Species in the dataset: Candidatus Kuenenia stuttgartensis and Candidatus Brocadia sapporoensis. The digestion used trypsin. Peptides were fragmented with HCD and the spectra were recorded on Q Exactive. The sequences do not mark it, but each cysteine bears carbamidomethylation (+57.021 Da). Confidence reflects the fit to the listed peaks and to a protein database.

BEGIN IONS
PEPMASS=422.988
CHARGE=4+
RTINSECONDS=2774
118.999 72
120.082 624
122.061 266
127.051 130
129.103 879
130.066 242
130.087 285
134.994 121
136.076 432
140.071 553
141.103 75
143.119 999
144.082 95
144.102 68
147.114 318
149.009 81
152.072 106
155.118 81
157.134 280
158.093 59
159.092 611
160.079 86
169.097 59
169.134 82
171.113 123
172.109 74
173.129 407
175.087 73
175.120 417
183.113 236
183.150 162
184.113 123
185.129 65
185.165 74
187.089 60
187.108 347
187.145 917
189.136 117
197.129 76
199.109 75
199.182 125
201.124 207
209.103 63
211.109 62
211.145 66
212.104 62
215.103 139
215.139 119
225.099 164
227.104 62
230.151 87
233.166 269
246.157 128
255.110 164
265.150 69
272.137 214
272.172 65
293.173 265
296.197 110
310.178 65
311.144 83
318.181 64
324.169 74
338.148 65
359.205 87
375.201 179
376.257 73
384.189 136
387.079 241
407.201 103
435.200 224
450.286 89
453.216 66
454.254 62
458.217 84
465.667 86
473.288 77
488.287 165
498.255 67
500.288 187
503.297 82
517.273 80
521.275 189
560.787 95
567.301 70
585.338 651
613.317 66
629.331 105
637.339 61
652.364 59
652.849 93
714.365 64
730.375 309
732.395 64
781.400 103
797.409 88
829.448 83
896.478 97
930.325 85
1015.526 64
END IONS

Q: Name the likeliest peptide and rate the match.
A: GITIAISHVEYETKK 99%

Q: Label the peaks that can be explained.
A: a2 at 143.12; y1-H2O at 129.10; imm Y at 136.08; y1 at 147.11; y1-NH3 at 130.09; b2 at 171.11; y7 at 896.48; y9^2+ at 560.79; y11^2+ at 652.85; y6 at 797.41; y8^2+ at 517.27; y3 at 376.26; y8-H2O at 1015.53

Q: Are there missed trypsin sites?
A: Uncut after K14; total 1.

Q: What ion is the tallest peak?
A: m/z 143.119, ion a2, the first 2 residues (GI), charge 1+, minus CO.